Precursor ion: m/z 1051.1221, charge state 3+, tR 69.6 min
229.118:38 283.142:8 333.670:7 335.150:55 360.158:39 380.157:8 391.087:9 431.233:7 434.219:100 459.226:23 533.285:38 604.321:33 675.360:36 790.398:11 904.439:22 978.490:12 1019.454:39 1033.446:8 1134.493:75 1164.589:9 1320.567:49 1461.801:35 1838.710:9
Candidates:
- VEMVVNNQQGTIC(cam)DDQWDDNDAAVVC(cam)R	99%
Modifications: carbamidomethylation on C13 and carbamidomethylation on C26
Bond coverage: 14 of 26
Protein match: SRCR domain-containing protein (DPMN_026702, A0A9D4LTW9)
Position in protein: 331-357
Organism: Dreissena polymorpha
Measured neutral mass: 3150.344 Da
Residues whose order the peaks leave open: V1-E2, V5-I12, C13-Q16, C26-R27
Interpreted peaks:
335.15,y2
434.22,y3
533.29,y4
604.32,y5
675.36,y6
790.40,y7
904.44,y8
1019.45,y9
1134.49,y10
1320.57,y11
1838.71,y15
229.12,b2
360.16,b3
459.23,b4
431.23,a4

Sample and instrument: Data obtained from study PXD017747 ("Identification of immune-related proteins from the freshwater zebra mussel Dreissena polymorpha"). The sample originates from Dreissena polymorpha. The proteins underwent trypsin digestion. Mass spectrometer used: Q Exactive HF.